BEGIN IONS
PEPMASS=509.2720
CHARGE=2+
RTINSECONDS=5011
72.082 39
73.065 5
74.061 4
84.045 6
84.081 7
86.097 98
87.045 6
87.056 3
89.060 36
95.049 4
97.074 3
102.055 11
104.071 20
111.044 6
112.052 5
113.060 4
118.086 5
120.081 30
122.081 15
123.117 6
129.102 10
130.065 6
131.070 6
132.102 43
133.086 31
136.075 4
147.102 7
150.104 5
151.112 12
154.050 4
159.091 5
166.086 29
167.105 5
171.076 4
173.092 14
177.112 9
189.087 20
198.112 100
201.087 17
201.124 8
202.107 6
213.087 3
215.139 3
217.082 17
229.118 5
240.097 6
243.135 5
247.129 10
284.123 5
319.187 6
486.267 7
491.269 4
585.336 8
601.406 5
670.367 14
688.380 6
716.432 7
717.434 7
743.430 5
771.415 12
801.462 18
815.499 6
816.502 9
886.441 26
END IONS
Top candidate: SELRVWDI
Confidence in the match: 99%
Could also be: none found
Monoisotopic mass: 1016.5291 Da
Precursor mass error: +0.3 ppm
Explained intensity: 40%
Cleavages seen: 6 of 7
From protein: WD repeat-containing protein 3 (WDR3, Q9UNX4)
Position in protein: 213-220
Organism: Homo sapiens
Precursor neutral mass: 1016.529 Da
Peak labels:
y1 132.102
y2 247.129
y5 688.380
y6 801.462
b2 217.082
b4 486.267
b5 585.336
b6 771.415
b7 886.441
y2-H2O 229.118
y5-H2O 670.367
a2 189.087
imm(V) 72.082
imm(E-H2O) 84.045
imm(L/I) 86.097
imm(E) 102.055
imm(W) 159.091

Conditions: Organism(s): Homo sapiens. A protease was not used on the sample before the peptides were measured. The instrument in this experiment was Q Exactive; ions were fragmented by HCD.